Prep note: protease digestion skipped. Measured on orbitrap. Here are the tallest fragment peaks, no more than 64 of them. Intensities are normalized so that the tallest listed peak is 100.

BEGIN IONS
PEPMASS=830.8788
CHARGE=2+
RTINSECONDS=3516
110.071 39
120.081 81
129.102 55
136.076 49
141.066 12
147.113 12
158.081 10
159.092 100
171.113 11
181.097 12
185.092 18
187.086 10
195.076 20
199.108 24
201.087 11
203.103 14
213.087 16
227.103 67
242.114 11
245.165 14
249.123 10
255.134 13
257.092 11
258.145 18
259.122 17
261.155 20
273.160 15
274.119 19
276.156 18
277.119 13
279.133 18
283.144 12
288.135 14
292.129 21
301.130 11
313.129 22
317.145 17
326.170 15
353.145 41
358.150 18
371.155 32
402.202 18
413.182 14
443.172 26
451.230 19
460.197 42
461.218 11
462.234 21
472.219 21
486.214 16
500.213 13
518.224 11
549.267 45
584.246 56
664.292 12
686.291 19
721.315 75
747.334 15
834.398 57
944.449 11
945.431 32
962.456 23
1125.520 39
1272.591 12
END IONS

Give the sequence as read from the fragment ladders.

The neutral mass calculated from the precursor m/z 830.8788 and charge 2+ is 1659.743 Da.

y ladder as read from the C-terminus, with water plus a proton (19.018) as the base:
y1 147.113: +128.095 = K
y2 276.156: +129.043 = E
y3 462.234: +186.078 = W
y4 549.267: +87.033 = S
y5 664.292: +115.025 = D
y6 721.315: +57.023 = G
y7 834.398: +113.083 = L/I
y8 962.456: +128.058 = Q
y9 1125.520: +163.064 = Y
y10 1272.591: +147.071 = F
Delta (MH+ - last y): 388.16 = a gap, left open

These steps get as far as <gap 388.16>FYQLGDSWEK, leaving the gaps open. Leu and Ile weigh the same, so both are written L.

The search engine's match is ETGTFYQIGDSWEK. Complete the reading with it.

ETGT weighs 388.159, for the gap of 388.16.
Its calculated mass is 1659.742 Da, and the precursor gives 1659.743.

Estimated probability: 99%
What each peak is: [(159.092, "imm(W)"), (120.081, "imm(F)"), (721.315, "y6"), (834.398, "y7"), (129.102, "y1-H2O"), (136.076, "imm(Y)"), (549.267, "y4"), (1125.520, "y9"), (945.431, "y8-NH3"), (371.155, "b4-H2O"), (962.456, "y8"), (292.129, "int. YQ"), (462.234, "y3"), (274.119, "int. SW"), (276.156, "y2"), (258.145, "y2-H2O"), (213.087, "b2-H2O"), (203.103, "a2"), (1272.591, "y10"), (147.113, "y1"), (664.292, "y5"), (171.113, "int. IG"), (518.224, "b5-H2O"), (944.449, "y8-H2O"), (249.123, "int. TF")]